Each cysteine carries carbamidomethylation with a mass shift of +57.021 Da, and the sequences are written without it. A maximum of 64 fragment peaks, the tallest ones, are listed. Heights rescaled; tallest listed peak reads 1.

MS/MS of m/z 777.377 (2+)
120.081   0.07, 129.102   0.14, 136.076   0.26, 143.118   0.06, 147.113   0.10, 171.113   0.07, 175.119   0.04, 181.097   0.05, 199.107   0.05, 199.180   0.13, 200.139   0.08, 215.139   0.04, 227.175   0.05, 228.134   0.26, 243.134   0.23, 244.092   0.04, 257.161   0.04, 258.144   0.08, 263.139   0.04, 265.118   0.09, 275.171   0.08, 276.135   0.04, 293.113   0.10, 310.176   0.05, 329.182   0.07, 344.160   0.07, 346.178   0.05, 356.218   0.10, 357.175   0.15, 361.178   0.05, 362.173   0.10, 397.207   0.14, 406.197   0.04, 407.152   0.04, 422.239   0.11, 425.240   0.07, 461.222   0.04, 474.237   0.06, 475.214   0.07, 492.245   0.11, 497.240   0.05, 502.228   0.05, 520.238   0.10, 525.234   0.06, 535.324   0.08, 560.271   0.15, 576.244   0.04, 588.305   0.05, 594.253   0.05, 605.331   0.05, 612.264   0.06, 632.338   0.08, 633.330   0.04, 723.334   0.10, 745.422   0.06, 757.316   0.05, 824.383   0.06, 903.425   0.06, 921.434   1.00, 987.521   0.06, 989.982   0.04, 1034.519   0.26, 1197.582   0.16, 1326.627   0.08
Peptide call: GGIEYLPTYYSYK (almost certain, 99%)
Modifications: none
Calculated mass: 1552.7450 Da
Share of listed intensity explained: 72%
Cleavages seen: 10 of 12
Species: Fervidobacterium pennivorans
Measured neutral mass: 1552.739 Da
Order not shown by the fragments: G1-I3
Fragment matches:
| m/z | ion |
|---|---|
| 129.102 | y1-H2O |
| 136.076 | imm(Y) |
| 143.118 | internal GI-CO |
| 147.113 | y1 |
| 171.113 | internal GI |
| 181.097 | internal PT-H2O |
| 199.107 | internal PT |
| 200.139 | a3 |
| 215.139 | internal IE-CO |
| 228.134 | b3 |
| 243.134 | internal IE |
| 265.118 | internal TY |
| 293.113 | internal EY |
| 310.176 | y2 |
| 329.182 | a4 |
| 344.160 | internal PTY-H2O |
| 357.175 | b4 |
| 362.173 | internal PTY |
| 397.207 | y3 |
| 406.197 | internal IEY |
| 461.222 | y7(2+) |
| 492.245 | a5 |
| 502.228 | b5-H2O |
| 520.238 | b5 |
| 525.234 | internal PTYY |
| 560.271 | y4 |
| 605.331 | a6 |
| 612.264 | internal PTYYS |
| 633.330 | b6 |
| 723.334 | y5 |
| 824.383 | y6 |
| 903.425 | y7-H2O |
| 921.434 | y7 |
| 1034.519 | y8 |
| 1197.582 | y9 |
| 1326.627 | y10 |

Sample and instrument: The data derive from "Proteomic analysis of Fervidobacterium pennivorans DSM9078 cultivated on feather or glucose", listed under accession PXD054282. Sample species: Fervidobacterium pennivorans DSM 9078. The sample: strain: DSM 9078; genome: CP003260. Cleavage enzyme: trypsin. Spectra were acquired on Orbitrap Exploris 480.